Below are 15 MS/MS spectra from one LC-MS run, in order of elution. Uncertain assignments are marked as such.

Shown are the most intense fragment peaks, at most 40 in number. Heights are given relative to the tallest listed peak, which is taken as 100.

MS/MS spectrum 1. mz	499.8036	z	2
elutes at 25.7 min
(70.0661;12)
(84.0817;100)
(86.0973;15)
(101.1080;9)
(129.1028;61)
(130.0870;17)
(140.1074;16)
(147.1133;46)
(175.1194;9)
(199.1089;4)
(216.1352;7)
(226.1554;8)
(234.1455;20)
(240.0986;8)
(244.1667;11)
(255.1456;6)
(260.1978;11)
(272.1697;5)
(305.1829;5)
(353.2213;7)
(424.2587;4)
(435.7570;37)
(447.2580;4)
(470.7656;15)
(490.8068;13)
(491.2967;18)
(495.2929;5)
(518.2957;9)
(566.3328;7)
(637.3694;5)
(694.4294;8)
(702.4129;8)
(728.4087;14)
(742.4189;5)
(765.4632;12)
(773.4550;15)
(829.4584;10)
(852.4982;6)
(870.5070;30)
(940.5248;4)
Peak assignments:
y1 +K 147.1133
y2 +S 234.1455
y3 +A 305.1829
y5 +AA 447.2580
y6 +A 518.2957
y7 +K[Propionyl] 702.4129
y8 +A 773.4550
y9 +P 870.5070
y9^2 435.7570
b2 +KP 226.1554
b7 694.4294
b8 +A 765.4632
b9 +S 852.4982
y1-18 129.1028
y1-17 130.0870
y2-18 216.1352
a1 101.1080
parent-17^2 491.2967
int PAK[Propionyl] 353.2213
int PAK[Propionyl]A 424.2587
int PAK[Propionyl]AA 495.2929
int PAK[Propionyl]AAA 566.3328
P immonium 70.0661
K-17 immonium 84.0817
Assignment: KPAK[Propionyl]AAAASK (90%)
Modifications: propionylation on K4
Precursor error: +0.6 ppm
Source protein: Histone H1.1 (H1-1, Q02539)
Residues: 26-35

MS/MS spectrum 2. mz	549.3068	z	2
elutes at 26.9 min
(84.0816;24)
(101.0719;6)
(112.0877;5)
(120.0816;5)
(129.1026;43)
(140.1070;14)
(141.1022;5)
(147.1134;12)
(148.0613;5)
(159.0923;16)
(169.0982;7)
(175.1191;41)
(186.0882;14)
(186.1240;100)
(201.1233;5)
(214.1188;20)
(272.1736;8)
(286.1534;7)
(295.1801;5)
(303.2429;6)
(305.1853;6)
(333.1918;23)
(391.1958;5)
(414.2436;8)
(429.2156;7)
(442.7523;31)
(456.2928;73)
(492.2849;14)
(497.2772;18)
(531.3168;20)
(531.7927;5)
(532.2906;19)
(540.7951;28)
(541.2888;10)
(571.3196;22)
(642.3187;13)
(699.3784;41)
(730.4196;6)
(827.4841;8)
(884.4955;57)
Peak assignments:
y1 +R 175.1191
y3 +PK[Propionyl] 456.2928
y4 +D 571.3196
y5 +Q 699.3784
y6^2 +K 414.2436
y7 +G 884.4955
y7^2 442.7523
y8^2 +V 492.2849
b2 +NV 214.1188
b6 642.3187
a2 186.1240
parent-17^2 540.7951
K-17 immonium 84.0816
Q immonium 101.0719
R-17 immonium 112.0877
Assignment: NVGKQDPK[Propionyl]R (85%)
Modifications: propionylation on K8
Precursor error: +0.1 ppm
Source protein: 26S proteasome non-ATPase regulatory subunit 14 (PSMD14, O00487)
Residues: 274-282

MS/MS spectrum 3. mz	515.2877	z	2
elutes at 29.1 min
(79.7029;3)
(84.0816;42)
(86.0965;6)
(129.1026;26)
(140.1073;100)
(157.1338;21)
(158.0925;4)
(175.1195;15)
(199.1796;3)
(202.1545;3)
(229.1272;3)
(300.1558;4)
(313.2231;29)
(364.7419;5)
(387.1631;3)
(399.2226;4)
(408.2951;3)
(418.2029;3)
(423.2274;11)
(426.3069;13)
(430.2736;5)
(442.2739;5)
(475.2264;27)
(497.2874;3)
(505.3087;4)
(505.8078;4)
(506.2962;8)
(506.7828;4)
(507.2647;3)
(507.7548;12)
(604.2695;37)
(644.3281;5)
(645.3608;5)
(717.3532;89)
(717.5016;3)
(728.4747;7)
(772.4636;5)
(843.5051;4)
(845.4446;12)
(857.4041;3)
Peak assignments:
y1 +R 175.1195
y4 +GGE 418.2029
y5 +G 475.2264
y6 +E 604.2695
y7 +L 717.3532
y8 +K 845.4446
y8^2 423.2274
b2 +K[Propionyl]K 313.2231
b3 +L 426.3069
y1-17 158.0925
b3-18 408.2951
a1 157.1338
int LEG 300.1558
K-17 immonium 84.0816
L/I immonium 86.0965
Assignment: K[Propionyl]KLEGGGER (80%) or [Propionyl]-KKLEGGGER (5%)
The site of the modification is ambiguous.
Source protein: Histone H1.10 (H1-10, Q92522)
Residues: 119-127

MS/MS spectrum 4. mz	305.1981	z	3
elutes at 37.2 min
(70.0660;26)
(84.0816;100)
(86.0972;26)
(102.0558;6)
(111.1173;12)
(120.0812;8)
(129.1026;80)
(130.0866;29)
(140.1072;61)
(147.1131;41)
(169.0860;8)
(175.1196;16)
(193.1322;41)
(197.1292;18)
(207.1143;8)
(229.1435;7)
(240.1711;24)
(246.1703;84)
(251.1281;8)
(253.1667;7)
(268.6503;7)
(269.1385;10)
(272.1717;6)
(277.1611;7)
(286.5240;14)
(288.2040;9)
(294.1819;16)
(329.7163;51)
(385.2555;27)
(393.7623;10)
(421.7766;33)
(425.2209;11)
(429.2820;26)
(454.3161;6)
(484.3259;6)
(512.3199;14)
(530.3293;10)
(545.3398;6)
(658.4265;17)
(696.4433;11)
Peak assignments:
y1 +K 147.1131
y4 +RIE 545.3398
y5 +L 658.4265
y5^2 329.7163
y6^2 +K[Propionyl] 421.7766
y1-18 129.1026
y1-17 130.0866
int K[Propionyl]LR 454.3161
int LRIE 512.3199
K-17 immonium 84.0816
L/I immonium 86.0972
E immonium 102.0558
Assignment: AK[Propionyl]LRIEK (90%)
Modifications: propionylation on K2
Precursor error: -3.5 ppm
Source protein: Hsp90 co-chaperone Cdc37 (CDC37, Q16543)
Residues: 267-273

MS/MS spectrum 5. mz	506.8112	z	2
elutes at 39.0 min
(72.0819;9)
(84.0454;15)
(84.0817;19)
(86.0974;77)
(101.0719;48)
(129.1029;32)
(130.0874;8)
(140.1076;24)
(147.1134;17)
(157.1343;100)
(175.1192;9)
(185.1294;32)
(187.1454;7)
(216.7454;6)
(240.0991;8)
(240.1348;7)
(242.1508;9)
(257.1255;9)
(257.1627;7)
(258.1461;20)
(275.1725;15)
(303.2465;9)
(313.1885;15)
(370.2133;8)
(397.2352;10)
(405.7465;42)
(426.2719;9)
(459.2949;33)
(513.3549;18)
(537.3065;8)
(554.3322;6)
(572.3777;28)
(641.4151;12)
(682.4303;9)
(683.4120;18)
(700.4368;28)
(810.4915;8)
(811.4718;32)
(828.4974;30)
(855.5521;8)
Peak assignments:
y1 +K 147.1134
y2 +Q 275.1725
y3 +K[Propionyl] 459.2949
y4 +L 572.3777
y5 +Q 700.4368
y6 +Q 828.4974
b2 +AL 185.1294
b3 +Q 313.1885
b5 +QL 554.3322
y1-18 129.1029
y1-17 130.0874
y2-18 257.1627
y2-17 258.1461
y5-17 683.4120
y6-17 811.4718
b5-17 537.3065
a2 157.1343
int LQ 242.1508
int QQ 257.1255
int QLK[Propionyl] 426.2719
Q-17 immonium 84.0454
K-17 immonium 84.0817
L/I immonium 86.0974
Q immonium 101.0719
Assignment: ALQQLK[Propionyl]QK (90%)
Modifications: propionylation on K6
Precursor error: +0.2 ppm
Source protein: Twinfilin-2 (TWF2, Q6IBS0)
Residues: 189-196

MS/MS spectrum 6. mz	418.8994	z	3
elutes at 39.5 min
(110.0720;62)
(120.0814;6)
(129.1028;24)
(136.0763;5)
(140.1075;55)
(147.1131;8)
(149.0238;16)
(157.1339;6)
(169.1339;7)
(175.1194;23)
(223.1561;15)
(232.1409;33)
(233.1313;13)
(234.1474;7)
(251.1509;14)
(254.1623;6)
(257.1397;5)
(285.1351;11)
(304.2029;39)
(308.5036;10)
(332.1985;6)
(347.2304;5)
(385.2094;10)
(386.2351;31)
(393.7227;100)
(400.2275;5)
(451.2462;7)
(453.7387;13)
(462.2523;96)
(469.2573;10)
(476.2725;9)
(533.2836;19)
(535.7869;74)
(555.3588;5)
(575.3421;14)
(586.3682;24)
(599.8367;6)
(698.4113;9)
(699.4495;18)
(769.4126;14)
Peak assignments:
y1 +R 175.1194
y4 +PNF 533.2836
y6^2 +PR 393.7227
y7^2 +H 462.2523
y7^3 308.5036
y8^2 +F 535.7869
b2 +K[Propionyl]F 332.1985
b3 +H 469.2573
y6-17 769.4126
y6-17^2 385.2094
y7-17^2 453.7387
b3-18 451.2462
a1 157.1339
a2 304.2029
int PR 254.1623
int FH-28 257.1397
int FH 285.1351
H immonium 110.0720
F immonium 120.0814
Assignment: K[Propionyl]FHPRPNFR (85%)
Modifications: propionylation on K1
Precursor error: -1.4 ppm
Source protein: Filamin-C (FLNC, Q14315)
Residues: 85-93

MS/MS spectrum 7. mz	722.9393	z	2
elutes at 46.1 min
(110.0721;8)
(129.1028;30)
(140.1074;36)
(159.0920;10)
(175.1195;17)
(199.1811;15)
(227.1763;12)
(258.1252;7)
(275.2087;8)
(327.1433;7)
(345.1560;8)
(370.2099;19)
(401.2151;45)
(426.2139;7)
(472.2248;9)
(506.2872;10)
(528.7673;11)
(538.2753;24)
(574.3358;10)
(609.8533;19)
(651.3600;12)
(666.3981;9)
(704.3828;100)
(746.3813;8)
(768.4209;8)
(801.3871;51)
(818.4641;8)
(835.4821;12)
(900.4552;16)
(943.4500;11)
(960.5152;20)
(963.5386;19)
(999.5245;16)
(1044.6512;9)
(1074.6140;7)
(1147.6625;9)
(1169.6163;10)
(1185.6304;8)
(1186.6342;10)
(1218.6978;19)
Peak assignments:
y1 +R 175.1195
y3 +PE 401.2151
y4 +H 538.2753
y5 +I 651.3600
y6 +K[Propionyl] 835.4821
y7 +Q 963.5386
y8 +K[Propionyl] 1147.6625
y8^2 574.3358
y9 +A 1218.6978
y9^2 609.8533
y10^2 +L 666.3981
b2 +IL 227.1763
b8 1044.6512
a2 199.1811
H immonium 110.0721
Assignment: ILAK[Propionyl]QK[Propionyl]IHPER (90%)
Modifications: propionylation on K4 and propionylation on K6
Precursor error: +5.4 ppm
Source protein: N-lysine methyltransferase SMYD2 (SMYD2, Q9NRG4)
Residues: 112-122

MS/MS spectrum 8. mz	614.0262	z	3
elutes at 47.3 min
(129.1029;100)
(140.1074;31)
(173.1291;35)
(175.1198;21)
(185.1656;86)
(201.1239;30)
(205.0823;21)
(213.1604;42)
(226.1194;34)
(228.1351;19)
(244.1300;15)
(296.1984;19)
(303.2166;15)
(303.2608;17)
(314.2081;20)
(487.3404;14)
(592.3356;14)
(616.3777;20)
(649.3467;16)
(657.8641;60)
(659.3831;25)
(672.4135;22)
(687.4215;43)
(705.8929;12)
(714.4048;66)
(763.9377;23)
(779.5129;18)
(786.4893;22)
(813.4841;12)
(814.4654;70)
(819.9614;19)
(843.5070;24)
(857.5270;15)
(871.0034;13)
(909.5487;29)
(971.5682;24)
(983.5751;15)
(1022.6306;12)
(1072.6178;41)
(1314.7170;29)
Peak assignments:
y2 +RK 303.2166
y5 +ENL 659.3831
y6 +K[Propionyl] 843.5070
y7 +Q 971.5682
y8 +T 1072.6178
y10 +NQ 1314.7170
y10^2 657.8641
y11^2 +I 714.4048
y12^2 +V 763.9377
y13^2 +T 814.4654
y14^2 +L 871.0034
b2 +VL 213.1604
b3 +T 314.2081
y1-18 129.1029
y10-17^2 649.3467
y11-17^2 705.8929
b3-18 296.1984
a2 185.1656
int TV-28 173.1291
int TV 201.1239
int IN 228.1351
Assignment: VLTVINQTQK[Propionyl]ENLRK (90%)
Modifications: propionylation on K10
Precursor error: -0.6 ppm
Source protein: Large ribosomal subunit protein uL29 (RPL35, P42766)
Residues: 57-71

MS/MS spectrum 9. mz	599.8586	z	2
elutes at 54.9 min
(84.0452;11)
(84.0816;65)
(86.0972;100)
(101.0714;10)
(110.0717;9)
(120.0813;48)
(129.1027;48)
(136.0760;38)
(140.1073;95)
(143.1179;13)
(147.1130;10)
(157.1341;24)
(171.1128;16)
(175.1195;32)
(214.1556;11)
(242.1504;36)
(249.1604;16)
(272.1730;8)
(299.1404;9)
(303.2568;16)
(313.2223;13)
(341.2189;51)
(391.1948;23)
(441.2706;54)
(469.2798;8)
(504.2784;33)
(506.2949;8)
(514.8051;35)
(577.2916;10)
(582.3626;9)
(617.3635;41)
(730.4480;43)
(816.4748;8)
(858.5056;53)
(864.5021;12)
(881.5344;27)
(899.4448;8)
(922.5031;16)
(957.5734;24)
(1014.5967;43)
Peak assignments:
y1 +R 175.1195
y3 +SE 391.1948
y4 +L 504.2784
y5 +L 617.3635
y6 +L 730.4480
y7 +Q 858.5056
y8 +V 957.5734
y9 +G 1014.5967
b2 +K[Propionyl]G 242.1504
b3 +V 341.2189
b4 +Q 469.2798
b5 +L 582.3626
a1 157.1341
a2 214.1556
a3 313.2223
E-18 immonium 84.0452
L/I immonium 86.0972
Q immonium 101.0714
Assignment: K[Propionyl]GVQLLLSER (85%) or [Propionyl]-KGVQLLLSER (5%)
The site of the modification is ambiguous.
Modifications: propionylation on K1
Precursor error: -4.6 ppm
Source protein: Ferroptosis suppressor protein 1 (AIFM2, Q9BRQ8)
Residues: 199-208

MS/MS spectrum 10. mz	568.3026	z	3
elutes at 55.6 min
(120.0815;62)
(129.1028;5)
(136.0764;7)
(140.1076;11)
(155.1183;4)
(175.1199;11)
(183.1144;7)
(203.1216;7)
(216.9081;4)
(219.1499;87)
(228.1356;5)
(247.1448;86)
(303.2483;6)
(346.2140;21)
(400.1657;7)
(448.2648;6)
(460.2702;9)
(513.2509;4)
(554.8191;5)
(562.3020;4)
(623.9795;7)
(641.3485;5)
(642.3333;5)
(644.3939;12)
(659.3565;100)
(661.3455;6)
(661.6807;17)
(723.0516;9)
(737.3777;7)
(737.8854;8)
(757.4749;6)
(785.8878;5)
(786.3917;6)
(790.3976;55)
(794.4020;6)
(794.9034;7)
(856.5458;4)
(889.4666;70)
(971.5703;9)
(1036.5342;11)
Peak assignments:
y1 +R 175.1199
y3 +WV 460.2702
y4 +K[Propionyl] 644.3939
y5 +I 757.4749
y6 +V 856.5458
y7 +D 971.5703
y8^2 +H 554.8191
y11^2 +YSD 737.3777
y12^2 +N 794.4020
b2 +LN 228.1356
y12-17^2 785.8878
Y immonium 136.0764
y11^2 13C 737.8854
y12-17^2 13C 786.3917
y12^2 13C 794.9034
Assignment: LNYSDHDVIK[Propionyl]WVR via the M+2 peak (40%)

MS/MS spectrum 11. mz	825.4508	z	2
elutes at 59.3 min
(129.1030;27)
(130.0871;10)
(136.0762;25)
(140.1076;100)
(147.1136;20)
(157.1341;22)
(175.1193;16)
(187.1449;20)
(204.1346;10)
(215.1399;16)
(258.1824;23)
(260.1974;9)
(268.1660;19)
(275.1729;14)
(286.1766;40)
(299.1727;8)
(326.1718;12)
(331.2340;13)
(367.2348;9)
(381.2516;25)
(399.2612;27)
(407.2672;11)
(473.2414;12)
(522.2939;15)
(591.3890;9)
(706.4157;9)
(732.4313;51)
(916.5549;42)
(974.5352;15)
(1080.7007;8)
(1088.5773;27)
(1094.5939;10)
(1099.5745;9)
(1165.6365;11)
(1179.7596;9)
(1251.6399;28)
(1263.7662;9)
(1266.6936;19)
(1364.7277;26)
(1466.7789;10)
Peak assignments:
y1 +K 147.1136
y2 +L 260.1974
y3 +F 407.2672
y4 +D 522.2939
y6 +PI 732.4313
y8 +NQ 974.5352
y9 +N 1088.5773
y10 +Y 1251.6399
y11 +L 1364.7277
b2 +K[Propionyl]T 286.1766
b3 +L 399.2612
y1-18 129.1030
y1-17 130.0871
b2-18 268.1660
b3-18 381.2516
a1 157.1341
a2 258.1824
int TL-28 187.1449
int TL 215.1399
int PID 326.1718
int PIDF 473.2414
Y immonium 136.0762
Assignment: K[Propionyl]TLYNNQPIDFLK (90%)
Modifications: propionylation on K1
Precursor error: +2.8 ppm
Source protein: Bleomycin hydrolase (BLMH, Q13867)
Residues: 297-309

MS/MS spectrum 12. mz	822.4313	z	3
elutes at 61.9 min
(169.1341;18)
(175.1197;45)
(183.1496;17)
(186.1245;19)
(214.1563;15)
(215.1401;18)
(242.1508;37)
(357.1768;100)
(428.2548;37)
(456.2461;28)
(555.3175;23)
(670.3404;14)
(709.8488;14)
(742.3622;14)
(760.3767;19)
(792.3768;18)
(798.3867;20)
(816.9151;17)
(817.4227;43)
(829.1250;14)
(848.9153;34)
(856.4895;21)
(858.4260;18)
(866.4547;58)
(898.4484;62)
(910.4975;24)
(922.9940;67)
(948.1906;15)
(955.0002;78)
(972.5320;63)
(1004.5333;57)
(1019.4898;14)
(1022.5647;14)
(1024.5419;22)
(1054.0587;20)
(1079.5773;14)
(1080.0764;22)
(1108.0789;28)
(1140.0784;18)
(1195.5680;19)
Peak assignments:
y1 +R 175.1197
y14^2 792.3768
y15^2 +L 848.9153
y16^2 +V 898.4484
y17^2 +I 955.0002
y18^2 +V 1004.5333
y19^2 +V 1054.0587
y21^2 +GD 1140.0784
b2 +K[Propionyl]G 242.1508
b3 +D 357.1768
b4 +V 456.2461
b5 +V 555.3175
y10-64 1019.4898
y14-64^2 760.3767
y15-64^2 816.9151
y16-64^2 866.4547
y17-64^2 922.9940
y18-64^2 972.5320
a2 214.1563
a4 428.2548
int LT 215.1401
y15-64^2 13C 817.4227
Assignment: K[Propionyl]GDVVIVLTGWRPGSGFTNTM[Oxidation]R via the M+2 peak (30%) or K[Propionyl]GDVVIVLTGWRP[Oxidation]GSGFTNTMR via the M+2 peak (10%)
The site of the modification is ambiguous.

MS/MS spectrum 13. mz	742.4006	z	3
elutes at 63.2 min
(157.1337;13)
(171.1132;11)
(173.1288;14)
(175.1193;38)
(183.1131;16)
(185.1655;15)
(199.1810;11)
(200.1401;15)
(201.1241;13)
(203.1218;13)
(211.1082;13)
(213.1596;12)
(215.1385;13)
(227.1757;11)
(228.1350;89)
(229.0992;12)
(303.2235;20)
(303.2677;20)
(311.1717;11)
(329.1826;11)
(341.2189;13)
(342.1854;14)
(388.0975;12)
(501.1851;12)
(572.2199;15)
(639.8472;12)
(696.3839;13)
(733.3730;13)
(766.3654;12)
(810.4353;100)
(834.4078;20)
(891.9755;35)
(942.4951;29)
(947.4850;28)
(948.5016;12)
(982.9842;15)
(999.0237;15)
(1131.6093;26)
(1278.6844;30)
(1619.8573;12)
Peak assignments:
y1 +R 175.1193
y6 733.3730
y7 +T 834.4078
y8 +L 947.4850
y9 +K[Propionyl] 1131.6093
y10 +F 1278.6844
y10^2 639.8472
y11^2 +L 696.3839
y13 +PM 1619.8573
y13^2 810.4353
y14^2 +Y 891.9755
y15^2 +T 942.4951
y16^2 +I 999.0237
b2 +LN 228.1350
b3 +I 341.2189
b2-17 211.1082
a2 200.1401
int IT 215.1385
int PM 229.0992
int NIT-18 311.1717
int NIT 329.1826
int PML 342.1854
Assignment: LNITYPMLFK[Propionyl]LTNKNSDR via the M+1 peak (90%)
Modifications: propionylation on K10
Source protein: Ubiquitin recognition factor in ER-associated degradation protein 1 (UFD1, Q92890)
Residues: 59-76

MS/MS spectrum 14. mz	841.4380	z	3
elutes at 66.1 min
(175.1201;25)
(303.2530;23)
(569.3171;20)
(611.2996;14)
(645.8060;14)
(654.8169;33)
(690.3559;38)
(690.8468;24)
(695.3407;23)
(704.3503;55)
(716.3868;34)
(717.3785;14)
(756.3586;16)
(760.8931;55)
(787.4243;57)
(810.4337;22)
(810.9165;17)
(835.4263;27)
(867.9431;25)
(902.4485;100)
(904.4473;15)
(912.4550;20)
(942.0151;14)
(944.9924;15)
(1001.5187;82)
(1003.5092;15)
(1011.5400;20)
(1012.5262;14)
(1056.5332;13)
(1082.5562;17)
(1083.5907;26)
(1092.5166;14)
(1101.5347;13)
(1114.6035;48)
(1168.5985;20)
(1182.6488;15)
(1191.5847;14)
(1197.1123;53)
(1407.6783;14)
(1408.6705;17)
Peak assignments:
y1 +R 175.1201
y5 569.3171
y6 +F 716.3868
y7 +A 787.4243
y8 +D 902.4485
y9 +V 1001.5187
y10 +L 1114.6035
y20^2 1168.5985
y21^2 +G 1197.1123
b10^2 611.2996
b11^2 +S 654.8169
b12^2 +V 704.3503
b13^2 +L 760.8931
b14^2 +V 810.4337
b15^2 +D 867.9431
b11-18^2 645.8060
b12-18^2 695.3407
parent-17^3 835.4263
Assignment: KGPEFTREFESVLVDAFSHVAR via the M+1 peak (99%)
Modifications: none
Source protein: Regulation of nuclear pre-mRNA domain-containing protein 1B (RPRD1B, Q9NQG5)
Residues: 73-94

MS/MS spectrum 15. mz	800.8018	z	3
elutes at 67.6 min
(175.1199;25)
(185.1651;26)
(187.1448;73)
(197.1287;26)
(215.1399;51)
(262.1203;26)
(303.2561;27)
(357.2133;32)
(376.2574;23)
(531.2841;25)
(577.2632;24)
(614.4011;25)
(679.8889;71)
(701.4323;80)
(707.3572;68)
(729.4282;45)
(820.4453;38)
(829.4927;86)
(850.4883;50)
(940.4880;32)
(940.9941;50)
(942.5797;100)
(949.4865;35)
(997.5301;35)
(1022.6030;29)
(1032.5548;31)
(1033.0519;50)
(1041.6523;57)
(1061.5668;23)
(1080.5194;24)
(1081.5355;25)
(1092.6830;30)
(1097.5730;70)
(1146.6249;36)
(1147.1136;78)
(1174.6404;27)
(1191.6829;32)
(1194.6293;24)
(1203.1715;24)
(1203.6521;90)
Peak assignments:
y1 +R 175.1199
y6 614.4011
y7 +S 701.4323
y8 +Q 829.4927
y9 +L 942.5797
y10 +V 1041.6523
b3 +KLD 357.2133
b9 1061.5668
b9^2 531.2841
b10 +I 1174.6404
b11^2 +K[Propionyl] 679.8889
b12^2 +V 729.4282
Assignment: KLDPELHLDIK[Propionyl]VLQSALAAIR via the M+1 peak (40%)

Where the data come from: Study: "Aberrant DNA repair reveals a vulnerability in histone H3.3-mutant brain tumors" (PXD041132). Species: Homo sapiens. Experimental condition: strain: U2OS; material: cells (histone gel bands from total extract). The sample was digested using trypsin. Which instrument and fragmentation? Q Exactive HF and HCD.